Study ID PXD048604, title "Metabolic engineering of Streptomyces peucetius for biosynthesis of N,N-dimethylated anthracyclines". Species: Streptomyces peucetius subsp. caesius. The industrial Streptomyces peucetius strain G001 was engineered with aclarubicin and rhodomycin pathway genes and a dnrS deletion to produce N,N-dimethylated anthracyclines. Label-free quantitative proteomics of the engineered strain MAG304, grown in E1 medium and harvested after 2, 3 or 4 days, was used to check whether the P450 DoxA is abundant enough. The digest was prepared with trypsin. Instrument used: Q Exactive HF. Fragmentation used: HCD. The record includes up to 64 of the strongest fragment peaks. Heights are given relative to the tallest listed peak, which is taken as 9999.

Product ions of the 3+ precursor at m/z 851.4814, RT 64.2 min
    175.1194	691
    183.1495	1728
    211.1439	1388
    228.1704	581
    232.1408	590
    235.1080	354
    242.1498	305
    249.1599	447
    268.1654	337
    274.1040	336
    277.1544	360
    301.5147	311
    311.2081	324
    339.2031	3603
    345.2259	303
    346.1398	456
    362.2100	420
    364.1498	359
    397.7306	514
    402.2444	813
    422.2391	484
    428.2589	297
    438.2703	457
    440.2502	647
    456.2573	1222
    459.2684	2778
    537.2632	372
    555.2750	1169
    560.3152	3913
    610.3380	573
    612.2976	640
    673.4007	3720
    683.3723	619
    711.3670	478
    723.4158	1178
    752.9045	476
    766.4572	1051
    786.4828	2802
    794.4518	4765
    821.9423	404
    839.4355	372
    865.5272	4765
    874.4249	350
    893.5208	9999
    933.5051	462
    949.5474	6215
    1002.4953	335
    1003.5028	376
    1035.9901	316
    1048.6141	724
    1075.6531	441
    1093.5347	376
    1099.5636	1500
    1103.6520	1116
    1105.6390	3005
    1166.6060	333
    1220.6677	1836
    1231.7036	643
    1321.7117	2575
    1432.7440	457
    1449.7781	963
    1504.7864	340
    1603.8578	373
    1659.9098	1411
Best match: VRAEPGLAVPLQTDGVYLITGGLGR, 0.99
PTMs: none
Calculated monoisotopic mass: 2551.4122 Da
Intensity explained: 87%
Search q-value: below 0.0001
Neutral mass: 2551.422 Da
Fragment matches:
  175.1194 y1
  183.1495 internal-PL-CO
  211.1439 internal-PL
  232.1408 y2
  242.1498 internal-LQ
  268.1654 internal-PGL
  274.1040 internal-TDG
  277.1544 b5 2+
  339.2031 internal-PLQ
  345.2259 y3
  362.2100 b7 2+
  397.7306 b8 2+
  402.2444 y4
  428.2589 a4
  438.2703 internal-VPLQ
  440.2502 internal-PLQT
  456.2573 b4
  459.2684 y5
  555.2750 internal-PLQTD
  560.3152 y6
  610.3380 b6
  612.2976 internal-PLQTDG
  673.4007 y7
  723.4158 b7
  752.9045 b15 2+
  766.4572 a8
  786.4828 y8
  794.4518 b8
  821.9423 y16-NH3 2+
  865.5272 a9
  893.5208 b9
  949.5474 y9
  1048.6141 y10
  1103.6520 b11
  1105.6390 y11
  1220.6677 y12
  1231.7036 b12
  1321.7117 y13
  1432.7440 y14-NH3
  1449.7781 y14
  1659.9098 y16